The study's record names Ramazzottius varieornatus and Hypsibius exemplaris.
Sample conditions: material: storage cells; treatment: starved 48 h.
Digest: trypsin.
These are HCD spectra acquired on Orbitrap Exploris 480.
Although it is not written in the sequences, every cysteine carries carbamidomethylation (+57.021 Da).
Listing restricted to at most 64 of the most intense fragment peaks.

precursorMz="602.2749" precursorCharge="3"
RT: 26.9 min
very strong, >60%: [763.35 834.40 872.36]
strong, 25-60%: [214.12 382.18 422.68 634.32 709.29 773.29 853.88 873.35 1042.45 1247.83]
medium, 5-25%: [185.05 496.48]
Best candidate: VNGDHADYVAESDREK (confidence 0.90)
Mass error: +0.3 ppm
Explained intensity: 65%
Bonds covered: 6 of 15
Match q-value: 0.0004
Protein match: Heat shock protein 105 kDa (BV898_11030, A0A1W0WHV2)
Species: Hypsibius exemplaris
Precursor neutral mass: 1803.803 Da
Residues whose order the peaks leave open: V1-N2, G3-D7, S12-K16
Peak annotations: 214.12 (b2) | 382.18 (y6²⁺) | 634.32 (y5) | 709.29 (b7) | 763.35 (y6) | 834.40 (y7) | 872.36 (b8) | 1042.45 (b10)